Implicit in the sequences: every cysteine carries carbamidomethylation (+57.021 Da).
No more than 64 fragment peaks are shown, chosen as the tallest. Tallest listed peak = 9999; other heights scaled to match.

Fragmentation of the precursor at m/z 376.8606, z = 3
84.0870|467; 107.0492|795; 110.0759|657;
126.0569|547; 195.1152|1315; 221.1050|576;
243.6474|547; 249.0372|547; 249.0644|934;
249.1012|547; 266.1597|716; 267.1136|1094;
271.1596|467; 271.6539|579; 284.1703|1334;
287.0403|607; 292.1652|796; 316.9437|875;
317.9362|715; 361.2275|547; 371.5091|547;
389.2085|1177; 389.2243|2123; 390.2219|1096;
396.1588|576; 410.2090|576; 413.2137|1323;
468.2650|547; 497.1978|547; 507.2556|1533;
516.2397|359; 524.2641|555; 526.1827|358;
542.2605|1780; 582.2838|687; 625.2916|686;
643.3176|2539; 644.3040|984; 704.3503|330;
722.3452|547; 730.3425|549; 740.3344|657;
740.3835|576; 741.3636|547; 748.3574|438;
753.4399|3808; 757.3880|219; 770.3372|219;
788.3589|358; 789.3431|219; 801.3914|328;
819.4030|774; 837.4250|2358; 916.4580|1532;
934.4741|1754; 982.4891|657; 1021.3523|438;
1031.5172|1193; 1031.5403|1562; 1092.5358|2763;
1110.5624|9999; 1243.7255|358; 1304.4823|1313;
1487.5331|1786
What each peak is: [(284.1703, "y2 +HK"), (413.2137, "y3 +E"), (542.2605, "y4 +E"), (643.3176, "y5 +T"), (837.4250, "y7 +PP"), (934.4741, "y8 +P"), (1031.5172, "y9 +P"), (195.1152, "b2 +PP"), (292.1652, "b3 +P"), (389.2243, "b4 +P"), (625.2916, "y5-H2O"), (722.3452, "y6-H2O"), (819.4030, "y7-H2O"), (410.2090, "y7-H2O^2"), (916.4580, "y8-H2O"), (507.2556, "y9-H2O^2"), (468.2650, "b5-H2O"), (361.2275, "a4")]
Possible identities:
1. PPPPPTEEHK (99%)
Calculated monoisotopic mass: 1127.5611 Da; Precursor error: -1.0 ppm; Explained intensity: 34%; From protein: Protein phosphatase CheZ (cheZ, O24976); Neutral mass: 1127.560 Da

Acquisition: Experimental condition: organism: Helicobacter pylori. The proteins underwent trypsin digestion.